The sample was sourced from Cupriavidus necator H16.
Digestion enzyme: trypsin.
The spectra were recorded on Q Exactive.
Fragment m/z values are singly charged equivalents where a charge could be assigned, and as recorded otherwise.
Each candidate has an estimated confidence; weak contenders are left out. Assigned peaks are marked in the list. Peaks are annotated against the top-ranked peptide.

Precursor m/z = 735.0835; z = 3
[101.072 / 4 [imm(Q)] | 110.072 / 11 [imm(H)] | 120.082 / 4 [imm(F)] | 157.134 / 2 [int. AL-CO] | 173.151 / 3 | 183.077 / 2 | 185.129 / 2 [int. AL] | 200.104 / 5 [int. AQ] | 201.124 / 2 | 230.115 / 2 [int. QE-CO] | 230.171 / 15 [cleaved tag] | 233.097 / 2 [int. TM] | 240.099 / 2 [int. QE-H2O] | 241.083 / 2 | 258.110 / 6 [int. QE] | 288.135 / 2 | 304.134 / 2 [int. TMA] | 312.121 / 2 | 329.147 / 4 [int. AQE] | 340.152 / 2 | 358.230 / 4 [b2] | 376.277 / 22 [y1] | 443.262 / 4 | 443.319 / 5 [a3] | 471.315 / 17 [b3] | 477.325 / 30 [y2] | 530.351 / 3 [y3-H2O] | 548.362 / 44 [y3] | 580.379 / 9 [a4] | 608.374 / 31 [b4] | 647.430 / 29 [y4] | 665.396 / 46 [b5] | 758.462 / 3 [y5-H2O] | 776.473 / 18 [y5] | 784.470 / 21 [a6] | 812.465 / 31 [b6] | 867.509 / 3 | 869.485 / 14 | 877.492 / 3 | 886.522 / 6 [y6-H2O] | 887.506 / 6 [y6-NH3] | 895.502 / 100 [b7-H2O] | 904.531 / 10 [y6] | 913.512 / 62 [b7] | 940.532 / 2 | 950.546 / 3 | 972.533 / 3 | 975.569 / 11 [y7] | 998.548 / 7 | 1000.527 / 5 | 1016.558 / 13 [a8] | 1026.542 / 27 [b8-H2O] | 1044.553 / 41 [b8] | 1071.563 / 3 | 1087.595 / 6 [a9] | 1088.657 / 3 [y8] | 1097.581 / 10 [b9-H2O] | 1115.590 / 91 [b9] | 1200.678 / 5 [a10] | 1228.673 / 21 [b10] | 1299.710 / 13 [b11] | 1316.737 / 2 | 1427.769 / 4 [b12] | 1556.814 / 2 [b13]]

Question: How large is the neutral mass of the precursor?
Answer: That works out to 2202.229 Da: (m/z − 1.00728) × 3.

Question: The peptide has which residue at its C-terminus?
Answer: Lysine (K)

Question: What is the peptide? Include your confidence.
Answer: (tmt)-AGLHGFTMALAQEVATK(tmt) (prob. 0.99)

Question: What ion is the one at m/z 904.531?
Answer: The m/z 904.531 peak is y6, meaning the last 6 residues (QEVATK), charge 1+.

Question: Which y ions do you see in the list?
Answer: y1, y2, y3, y4, y5, y6, y7 and y8.

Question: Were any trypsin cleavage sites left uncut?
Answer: Zero.

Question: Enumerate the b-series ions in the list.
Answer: b2, b3, b4, b5, b6, b7, b8, b9, b10, b11, b12 and b13.